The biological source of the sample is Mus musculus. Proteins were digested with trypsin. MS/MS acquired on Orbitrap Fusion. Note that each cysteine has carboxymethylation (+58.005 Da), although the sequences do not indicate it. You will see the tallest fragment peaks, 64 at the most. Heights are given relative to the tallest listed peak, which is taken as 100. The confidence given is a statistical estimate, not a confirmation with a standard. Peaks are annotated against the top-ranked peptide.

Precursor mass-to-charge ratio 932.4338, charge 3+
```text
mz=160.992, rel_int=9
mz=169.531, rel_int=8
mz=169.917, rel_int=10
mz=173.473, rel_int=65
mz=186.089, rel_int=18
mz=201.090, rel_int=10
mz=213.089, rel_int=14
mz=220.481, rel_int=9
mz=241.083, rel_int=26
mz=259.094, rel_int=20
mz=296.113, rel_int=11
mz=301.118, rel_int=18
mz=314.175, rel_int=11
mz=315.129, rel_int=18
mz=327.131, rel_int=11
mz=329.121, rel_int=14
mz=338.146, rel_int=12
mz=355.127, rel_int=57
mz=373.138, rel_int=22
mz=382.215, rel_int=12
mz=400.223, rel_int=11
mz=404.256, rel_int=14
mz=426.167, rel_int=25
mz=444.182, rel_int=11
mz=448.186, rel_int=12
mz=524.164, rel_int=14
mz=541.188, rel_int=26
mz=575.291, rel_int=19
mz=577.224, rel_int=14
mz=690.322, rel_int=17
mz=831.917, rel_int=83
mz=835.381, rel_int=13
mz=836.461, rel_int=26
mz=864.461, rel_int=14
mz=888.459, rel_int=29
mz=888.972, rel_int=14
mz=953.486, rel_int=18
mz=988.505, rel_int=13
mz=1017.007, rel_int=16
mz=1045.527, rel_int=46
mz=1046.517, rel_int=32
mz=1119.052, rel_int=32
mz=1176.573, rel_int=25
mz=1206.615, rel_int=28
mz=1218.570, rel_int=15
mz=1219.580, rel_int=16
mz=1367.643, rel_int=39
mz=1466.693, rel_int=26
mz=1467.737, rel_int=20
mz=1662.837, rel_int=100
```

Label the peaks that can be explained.
404.256 -> y3 +KEK | 836.461 -> y7 | 575.291 -> y10++ +NAQ | 1206.615 -> y11 +G | 1367.643 -> y12 +C | 1466.693 -> y13 +V | 1662.837 -> y15 +PV | 831.917 -> y15++ | 888.459 -> y16++ +L | 988.505 -> y18++ +AE | 1017.007 -> y19++ +G | 1045.527 -> y20++ +G | 1119.052 -> y21++ +F | 1176.573 -> y22++ +D | 259.094 -> b2 +EE | 373.138 -> b3 +N | 444.182 -> b4 +A | 241.083 -> b2-H2O | 355.127 -> b3-H2O | 426.167 -> b4-H2O | 541.188 -> b5-H2O | 186.089 -> NA internal | 201.090 -> AE internal | 301.118 -> NAD internal | 314.175 -> AEL internal | 448.186 -> NADF internal

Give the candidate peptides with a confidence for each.
EENADFGGAELPVVCGNAQGFLDKEK (firm)